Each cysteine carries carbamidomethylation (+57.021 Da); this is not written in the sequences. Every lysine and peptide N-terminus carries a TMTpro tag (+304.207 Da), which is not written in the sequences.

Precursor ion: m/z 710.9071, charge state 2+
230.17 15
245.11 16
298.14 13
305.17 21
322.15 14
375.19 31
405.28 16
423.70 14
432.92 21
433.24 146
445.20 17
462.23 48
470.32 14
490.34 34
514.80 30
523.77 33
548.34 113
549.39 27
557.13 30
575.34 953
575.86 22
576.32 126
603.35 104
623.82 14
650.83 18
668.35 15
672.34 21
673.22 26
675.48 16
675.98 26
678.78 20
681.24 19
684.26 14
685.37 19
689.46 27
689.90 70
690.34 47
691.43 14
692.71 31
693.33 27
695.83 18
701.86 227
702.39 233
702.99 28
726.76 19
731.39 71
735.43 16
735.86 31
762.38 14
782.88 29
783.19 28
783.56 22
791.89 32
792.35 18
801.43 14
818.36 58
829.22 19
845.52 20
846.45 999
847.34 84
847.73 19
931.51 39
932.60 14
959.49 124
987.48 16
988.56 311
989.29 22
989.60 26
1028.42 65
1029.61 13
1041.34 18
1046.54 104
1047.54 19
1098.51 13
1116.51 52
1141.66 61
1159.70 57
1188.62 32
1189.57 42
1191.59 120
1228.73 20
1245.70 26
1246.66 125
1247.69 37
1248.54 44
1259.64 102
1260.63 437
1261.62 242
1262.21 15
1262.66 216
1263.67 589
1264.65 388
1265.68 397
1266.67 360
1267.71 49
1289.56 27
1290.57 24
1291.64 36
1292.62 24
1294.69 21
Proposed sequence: QGLQDLSISR (99%)
Mods: only the fixed ones | Chemical formula: C54[13C]7H106N16[15N]2O20 | Precursor mass error: -0.7 ppm | Matched intensity: 43% | Backbone bonds with an ion: 9 of 9 | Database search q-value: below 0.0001 | Taxon: Streptomyces formicae | Neutral mass: 1419.800 Da
Explained peaks: y3 375.19, y5 575.34, y6 690.34, y7 818.36, y9 988.56, b1 433.24, b2 490.34, b3 603.35, b4 731.39, b5 846.45, b6 959.49, b7 1046.54, b8 1159.70, b9 1246.66, y6-H2O 672.34, y6-NH3 673.22, b8-H2O 1141.66, b9-H2O 1228.73, parent-H2O++ 701.86, y6 isotope 691.43, b5 isotope 847.34, b7 isotope 1047.54, b9 isotope 1247.69

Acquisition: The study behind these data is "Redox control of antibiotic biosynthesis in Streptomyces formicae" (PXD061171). The origin of the sample is Streptomyces formicae. Conditions of this sample: material: whole-cell biomass; medium: SFM agar; time: 5 days growth. Digestion of the proteins employed trypsin. Acquisition details: instrument Orbitrap Eclipse, fragmentation CID. The fragment scans are low resolution (about ±0.5 m/z).